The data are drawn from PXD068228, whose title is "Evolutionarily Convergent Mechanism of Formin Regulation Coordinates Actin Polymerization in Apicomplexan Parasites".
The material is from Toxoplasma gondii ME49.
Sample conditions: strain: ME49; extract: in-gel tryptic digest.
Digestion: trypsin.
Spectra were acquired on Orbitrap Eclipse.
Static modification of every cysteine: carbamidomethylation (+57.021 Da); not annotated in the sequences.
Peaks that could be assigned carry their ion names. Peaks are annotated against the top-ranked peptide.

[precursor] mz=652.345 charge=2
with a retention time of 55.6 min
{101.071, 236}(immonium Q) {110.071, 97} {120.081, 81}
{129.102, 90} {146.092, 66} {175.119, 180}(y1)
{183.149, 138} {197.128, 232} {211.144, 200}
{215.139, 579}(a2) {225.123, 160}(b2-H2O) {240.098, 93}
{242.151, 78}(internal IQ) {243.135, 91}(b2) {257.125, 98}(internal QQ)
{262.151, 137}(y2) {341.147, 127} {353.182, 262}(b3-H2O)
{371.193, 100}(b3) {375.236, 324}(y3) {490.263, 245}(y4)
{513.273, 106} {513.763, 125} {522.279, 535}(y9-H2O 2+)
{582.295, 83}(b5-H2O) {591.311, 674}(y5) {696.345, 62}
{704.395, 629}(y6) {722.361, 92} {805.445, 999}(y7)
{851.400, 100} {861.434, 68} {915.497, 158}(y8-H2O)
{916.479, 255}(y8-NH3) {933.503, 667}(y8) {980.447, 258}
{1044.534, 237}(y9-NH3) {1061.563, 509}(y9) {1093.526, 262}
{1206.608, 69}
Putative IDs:
  EIQQTLTDLSR (confidence 99%)
Modified residues: none
Formula: C54H94N16O21
Explained intensity: 76%
From protein: ubiquitinyl hydrolase 1 (TGME49_315860, S8ETM4)
Position in protein: 3251-3261
Species: Toxoplasma gondii